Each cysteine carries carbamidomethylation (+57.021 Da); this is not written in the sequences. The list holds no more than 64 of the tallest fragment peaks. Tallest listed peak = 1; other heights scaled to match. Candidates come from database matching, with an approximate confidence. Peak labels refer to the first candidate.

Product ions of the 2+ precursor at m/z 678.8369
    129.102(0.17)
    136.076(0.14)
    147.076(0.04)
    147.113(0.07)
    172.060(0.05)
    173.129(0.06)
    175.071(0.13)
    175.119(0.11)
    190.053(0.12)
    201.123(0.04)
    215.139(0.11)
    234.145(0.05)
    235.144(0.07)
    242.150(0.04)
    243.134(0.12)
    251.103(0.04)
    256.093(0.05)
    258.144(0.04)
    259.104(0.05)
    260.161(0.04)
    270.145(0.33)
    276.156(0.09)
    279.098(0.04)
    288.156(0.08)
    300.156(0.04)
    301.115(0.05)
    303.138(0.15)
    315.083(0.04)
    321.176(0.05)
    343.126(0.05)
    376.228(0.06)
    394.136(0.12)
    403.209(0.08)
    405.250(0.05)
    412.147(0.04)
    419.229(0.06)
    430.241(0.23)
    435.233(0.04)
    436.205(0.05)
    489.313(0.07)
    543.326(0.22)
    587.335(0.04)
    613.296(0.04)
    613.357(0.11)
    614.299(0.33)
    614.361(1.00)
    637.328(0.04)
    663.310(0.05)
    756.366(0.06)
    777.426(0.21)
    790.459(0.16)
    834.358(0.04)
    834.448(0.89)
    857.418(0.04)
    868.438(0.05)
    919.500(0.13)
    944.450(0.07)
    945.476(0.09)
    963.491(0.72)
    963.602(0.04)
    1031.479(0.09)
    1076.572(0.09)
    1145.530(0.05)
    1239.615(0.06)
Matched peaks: -
Proposed peptide: unknown

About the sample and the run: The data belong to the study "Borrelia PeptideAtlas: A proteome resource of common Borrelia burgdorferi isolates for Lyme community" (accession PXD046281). Species: Borreliella burgdorferi. Recorded for this sample: run type: fraction series; strain: B31-5A4; extract: total proteome, high pH reversed-phase fractionation; fraction: fraction 5.